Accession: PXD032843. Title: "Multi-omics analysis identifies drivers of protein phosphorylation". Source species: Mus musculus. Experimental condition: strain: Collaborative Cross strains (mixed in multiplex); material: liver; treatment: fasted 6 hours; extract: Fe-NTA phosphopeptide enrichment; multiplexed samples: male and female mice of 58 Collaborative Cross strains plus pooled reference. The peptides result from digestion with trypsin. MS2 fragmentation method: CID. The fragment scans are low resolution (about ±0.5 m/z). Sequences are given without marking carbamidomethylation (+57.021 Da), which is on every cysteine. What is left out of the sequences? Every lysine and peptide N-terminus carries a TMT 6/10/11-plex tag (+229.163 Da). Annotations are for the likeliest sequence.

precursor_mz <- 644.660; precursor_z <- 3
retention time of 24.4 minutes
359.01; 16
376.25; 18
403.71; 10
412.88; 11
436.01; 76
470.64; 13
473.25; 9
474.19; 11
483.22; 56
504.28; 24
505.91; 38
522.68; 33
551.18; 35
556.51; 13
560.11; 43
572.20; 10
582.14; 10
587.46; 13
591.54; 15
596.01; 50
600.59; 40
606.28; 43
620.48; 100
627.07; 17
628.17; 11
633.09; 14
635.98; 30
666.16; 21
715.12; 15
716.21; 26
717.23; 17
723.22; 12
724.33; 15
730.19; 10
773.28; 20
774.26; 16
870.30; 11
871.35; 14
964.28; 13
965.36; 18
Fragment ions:
* 436.01 = y6^2
* 483.22 = b7-H3PO4^2
* 560.11 = b9-H3PO4^2
* 505.91 = y8-H3PO4^2
* 522.68 = b7-H2O^2
* 716.21 = y4
* 504.28 = y2
* 773.28 = y5
* 376.25 = y1
* 359.01 = b1
* 715.12 = b11^2
* 964.28 = b7-H3PO4
* 723.22 = b4
* 412.88 = b5^2
* 870.30 = y6
* 582.14 = a3
* 730.19 = y11^2 or b12-H3PO4^2
* 473.25 = b2
Possible identities:
- ENHLTAS[+79.9663]PGPDQK	highly likely, 85%
- ENHLT[+79.9663]ASPGPDQK	less likely, 15%
Molecular formula: C74[13C]8H133N20[15N]2O29P
Calculated mass: 1930.9556 Da
Bond coverage: 9 of 12
From protein: Cordon-bleu protein-like 1 (Cobll1, Q3UMF0)
Position in protein: 660-672